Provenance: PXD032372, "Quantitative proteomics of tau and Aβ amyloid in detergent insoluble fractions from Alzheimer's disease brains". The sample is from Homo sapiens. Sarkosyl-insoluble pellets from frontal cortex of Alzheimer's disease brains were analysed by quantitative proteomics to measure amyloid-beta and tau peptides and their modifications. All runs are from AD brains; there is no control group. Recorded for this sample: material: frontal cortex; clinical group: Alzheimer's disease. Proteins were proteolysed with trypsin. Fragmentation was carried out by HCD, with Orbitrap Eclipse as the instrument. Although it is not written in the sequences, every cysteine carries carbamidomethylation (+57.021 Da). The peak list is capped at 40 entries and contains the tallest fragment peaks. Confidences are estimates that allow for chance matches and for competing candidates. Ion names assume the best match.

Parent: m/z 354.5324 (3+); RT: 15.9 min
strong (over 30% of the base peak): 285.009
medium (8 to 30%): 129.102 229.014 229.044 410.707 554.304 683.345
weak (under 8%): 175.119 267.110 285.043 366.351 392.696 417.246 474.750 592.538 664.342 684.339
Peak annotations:
ion	m/z
y1	175.119
y3	417.246
y4	554.304
y5	683.345
y6^2	410.707
y7^2	474.750
Peptide: LKHEHIER
Estimated confidence: high, 99%
Calculated mass: 1060.5778 Da; Precursor error: -2.3 ppm; Intensity explained: 27%; Bond coverage: 6 of 7; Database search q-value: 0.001; Protein: Rho GTPase-activating protein 35 (ARHGAP35, Q9NRY4); Protein positions: 328-335; Protein's organism: Homo sapiens; Order not fixed by the main ion series: I6-E7